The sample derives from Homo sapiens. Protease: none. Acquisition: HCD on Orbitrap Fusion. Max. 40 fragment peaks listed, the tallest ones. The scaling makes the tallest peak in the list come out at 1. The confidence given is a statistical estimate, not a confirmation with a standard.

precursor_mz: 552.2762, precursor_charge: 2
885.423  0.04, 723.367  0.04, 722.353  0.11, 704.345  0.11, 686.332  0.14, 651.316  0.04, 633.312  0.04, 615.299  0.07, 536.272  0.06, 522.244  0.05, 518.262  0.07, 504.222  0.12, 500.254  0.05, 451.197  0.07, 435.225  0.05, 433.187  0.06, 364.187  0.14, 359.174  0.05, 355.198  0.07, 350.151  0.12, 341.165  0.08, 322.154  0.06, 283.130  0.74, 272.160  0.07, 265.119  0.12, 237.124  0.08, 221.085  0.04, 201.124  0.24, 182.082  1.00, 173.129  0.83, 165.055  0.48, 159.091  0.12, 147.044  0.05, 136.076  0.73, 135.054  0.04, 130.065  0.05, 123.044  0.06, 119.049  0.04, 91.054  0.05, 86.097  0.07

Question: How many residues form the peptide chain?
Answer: 9 residues long.

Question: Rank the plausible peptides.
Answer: SIYWTAVTY
Assignment confidence: 0.99

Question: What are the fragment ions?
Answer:
y1 182.082
a2 173.129
y2 283.130
immonium Y 136.076
b2 201.124
b3 364.187
y2-H2O 265.119
int. YW 350.151
immonium W 159.091
b6 722.353
b6-H2O 704.345
int. WTA-H2O 341.165
immonium L/I 86.097
int. TAV 272.160
int. YWT 451.197
int. YWT-H2O 433.187
int. YW-CO 322.154
y5-H2O 536.272
y4-H2O 435.225
int. WTA 359.174
y7-H2O 885.423
b5 651.316

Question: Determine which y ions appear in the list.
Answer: y1 and y2.